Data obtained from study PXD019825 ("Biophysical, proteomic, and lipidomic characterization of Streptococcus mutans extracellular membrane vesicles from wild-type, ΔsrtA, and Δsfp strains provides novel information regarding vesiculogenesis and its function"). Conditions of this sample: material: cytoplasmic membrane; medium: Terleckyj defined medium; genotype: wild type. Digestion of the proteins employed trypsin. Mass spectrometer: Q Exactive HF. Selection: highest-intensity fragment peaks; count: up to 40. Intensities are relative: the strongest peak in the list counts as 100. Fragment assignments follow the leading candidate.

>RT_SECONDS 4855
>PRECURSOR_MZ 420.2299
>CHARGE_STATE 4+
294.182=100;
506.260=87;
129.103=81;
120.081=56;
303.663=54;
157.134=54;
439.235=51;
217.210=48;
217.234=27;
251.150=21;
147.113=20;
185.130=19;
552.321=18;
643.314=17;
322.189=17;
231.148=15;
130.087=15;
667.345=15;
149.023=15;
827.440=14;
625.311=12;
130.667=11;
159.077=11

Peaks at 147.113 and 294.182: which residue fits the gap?
Delta = 147.069; match: phenylalanine (F) (residue mass 147.068).

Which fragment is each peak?
y1 at 147.11 | y2 at 294.18 | y4 at 506.26 | y5 at 643.31 | y7 at 827.44 | b3 at 439.24 | b4 at 552.32 | b5 at 667.35 | y1-H2O at 129.10 | y1-NH3 at 130.09 | y5-H2O at 625.31 | AL-CO internal at 157.13 | AL internal at 185.13 | LH internal at 251.15 | ALH internal at 322.19 | immonium F at 120.08

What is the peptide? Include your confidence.
  KYFLDALALHPDFK [firm]